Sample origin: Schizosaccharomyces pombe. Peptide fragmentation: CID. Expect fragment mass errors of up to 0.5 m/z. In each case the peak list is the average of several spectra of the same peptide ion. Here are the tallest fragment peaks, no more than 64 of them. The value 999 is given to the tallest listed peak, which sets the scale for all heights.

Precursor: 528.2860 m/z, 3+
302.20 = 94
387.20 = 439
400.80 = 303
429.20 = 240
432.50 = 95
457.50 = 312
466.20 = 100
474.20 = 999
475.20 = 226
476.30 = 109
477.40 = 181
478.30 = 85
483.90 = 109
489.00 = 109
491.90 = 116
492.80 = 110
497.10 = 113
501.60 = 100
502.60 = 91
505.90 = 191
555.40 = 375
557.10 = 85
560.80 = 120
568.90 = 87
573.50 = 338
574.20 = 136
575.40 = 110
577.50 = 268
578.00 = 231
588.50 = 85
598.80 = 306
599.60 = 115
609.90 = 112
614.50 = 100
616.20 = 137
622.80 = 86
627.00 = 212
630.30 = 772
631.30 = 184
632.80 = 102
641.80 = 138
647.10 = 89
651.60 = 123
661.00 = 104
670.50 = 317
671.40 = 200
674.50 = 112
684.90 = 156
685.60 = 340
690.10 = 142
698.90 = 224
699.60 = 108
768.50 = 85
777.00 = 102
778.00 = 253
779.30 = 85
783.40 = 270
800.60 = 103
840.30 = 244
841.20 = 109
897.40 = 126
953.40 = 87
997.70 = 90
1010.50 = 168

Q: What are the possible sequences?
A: GELEQILGLGVSPDR, confident, 99%

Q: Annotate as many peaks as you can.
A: 387.20 is y3, 400.80 is y8++, 429.20 is b4, 457.50 is y9++, 474.20 is y4, 475.20 is y4 M+1, 477.40 is b9++, 505.90 is b10++, 555.40 is b11++, 578.00 is y11++, 598.80 is b12++, 630.30 is y6, 631.30 is y6 M+1, 698.90 is y13++, 783.40 is b7, 1010.50 is b10

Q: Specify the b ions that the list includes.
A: b4, b7, b9, b10, b11 and b12.

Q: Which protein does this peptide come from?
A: Ornithine decarboxylase (spe1, Q9UQW9), residues 122 to 136.

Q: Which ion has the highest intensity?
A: m/z 474.20: y4, the last 4 residues (SPDR), charge 1+.

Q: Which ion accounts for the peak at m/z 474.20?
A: That peak, m/z 474.20, is y4: the last 4 residues (SPDR), charge 1+.